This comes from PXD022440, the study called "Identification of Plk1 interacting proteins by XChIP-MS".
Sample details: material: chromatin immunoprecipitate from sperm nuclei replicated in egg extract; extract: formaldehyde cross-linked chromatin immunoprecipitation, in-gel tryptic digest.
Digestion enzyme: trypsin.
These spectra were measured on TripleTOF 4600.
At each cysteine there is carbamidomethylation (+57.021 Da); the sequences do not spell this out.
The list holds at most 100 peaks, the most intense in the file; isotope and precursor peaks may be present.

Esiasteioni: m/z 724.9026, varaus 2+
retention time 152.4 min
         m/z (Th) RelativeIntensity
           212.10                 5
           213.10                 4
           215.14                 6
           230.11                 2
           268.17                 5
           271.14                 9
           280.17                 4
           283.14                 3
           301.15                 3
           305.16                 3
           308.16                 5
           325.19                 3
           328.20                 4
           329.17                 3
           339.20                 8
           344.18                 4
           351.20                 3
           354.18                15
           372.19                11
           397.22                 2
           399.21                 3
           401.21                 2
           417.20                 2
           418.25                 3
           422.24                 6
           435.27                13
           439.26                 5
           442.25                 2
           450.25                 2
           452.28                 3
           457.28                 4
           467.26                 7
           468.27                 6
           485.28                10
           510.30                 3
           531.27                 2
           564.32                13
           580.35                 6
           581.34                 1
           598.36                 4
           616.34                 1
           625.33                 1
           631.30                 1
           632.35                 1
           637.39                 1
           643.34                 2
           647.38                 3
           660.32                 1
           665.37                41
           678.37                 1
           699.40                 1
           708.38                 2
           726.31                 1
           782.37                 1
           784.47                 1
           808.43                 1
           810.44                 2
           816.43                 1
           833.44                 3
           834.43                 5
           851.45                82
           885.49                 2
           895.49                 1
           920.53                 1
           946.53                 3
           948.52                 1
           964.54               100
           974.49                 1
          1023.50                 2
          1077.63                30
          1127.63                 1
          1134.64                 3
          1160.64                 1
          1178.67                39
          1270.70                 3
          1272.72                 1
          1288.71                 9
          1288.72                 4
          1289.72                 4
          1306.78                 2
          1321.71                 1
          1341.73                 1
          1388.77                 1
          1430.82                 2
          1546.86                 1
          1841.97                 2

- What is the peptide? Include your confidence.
    AAQTLLWTELFR	99%

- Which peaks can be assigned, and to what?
  964.54 -> y7, 851.45 -> y6, 665.37 -> y5, 1178.67 -> y9, 1077.63 -> y8, 354.18 -> b4-H2O, 435.27 -> y3, 564.32 -> y4, 372.19 -> b4, 485.28 -> b5, 271.14 -> b3, 1288.71 -> y10-H2O, 467.26 -> b5-H2O, 580.35 -> b6-H2O, 834.43 -> y6-NH3, 1289.72 -> y10-H2O 13C, 598.36 -> b6, 344.18 -> int(TEL), 457.28 -> a5, 946.53 -> y7-H2O, 418.25 -> y3-NH3, 301.15 -> int(AQT), 283.14 -> int(AQT-H2O), 305.16 -> y2-NH3, 833.44 -> y6-H2O, 885.49 -> b8, 581.34 -> b6-NH3, 1160.64 -> y9-H2O, 1127.63 -> b10

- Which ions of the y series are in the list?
  y3, y4, y5, y6, y7, y8 and y9.